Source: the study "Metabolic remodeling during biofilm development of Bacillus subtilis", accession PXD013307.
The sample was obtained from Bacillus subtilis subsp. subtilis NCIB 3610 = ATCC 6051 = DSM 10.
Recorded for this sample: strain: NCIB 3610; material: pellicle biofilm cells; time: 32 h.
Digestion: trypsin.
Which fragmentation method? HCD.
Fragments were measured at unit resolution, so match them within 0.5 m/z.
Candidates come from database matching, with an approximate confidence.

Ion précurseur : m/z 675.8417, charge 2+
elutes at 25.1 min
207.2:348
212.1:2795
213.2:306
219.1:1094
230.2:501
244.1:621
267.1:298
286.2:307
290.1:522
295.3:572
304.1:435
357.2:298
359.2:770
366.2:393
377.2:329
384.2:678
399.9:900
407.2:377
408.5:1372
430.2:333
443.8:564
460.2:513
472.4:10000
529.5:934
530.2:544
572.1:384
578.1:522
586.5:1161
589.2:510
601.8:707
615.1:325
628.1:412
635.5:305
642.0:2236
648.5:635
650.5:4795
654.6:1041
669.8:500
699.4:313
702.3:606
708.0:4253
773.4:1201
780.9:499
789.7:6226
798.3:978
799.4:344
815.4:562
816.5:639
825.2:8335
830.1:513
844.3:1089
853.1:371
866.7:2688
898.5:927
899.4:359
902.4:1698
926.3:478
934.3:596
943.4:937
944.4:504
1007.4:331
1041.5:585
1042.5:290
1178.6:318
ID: TAGNYAASLQAQR
How sure: very likely, 90%
PTMs: none | Formula: C56H91N19O20 | Precursor mass error: +0.1 ppm | Backbone bonds with an ion: 6 of 12 | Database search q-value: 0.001 | Protein: Branched-chain-amino-acid transaminase 1 (ilvE, O31461) | Residues: 198-210
Annotated peaks: 212.1 is b3-H2O, 230.2 is b3, 286.2 is y2-NH3, 357.2 is y3-NH3, 578.1 is b6, 702.3 is y6, 773.4 is y7, 844.3 is y8, 1007.4 is y9, 1178.6 is y11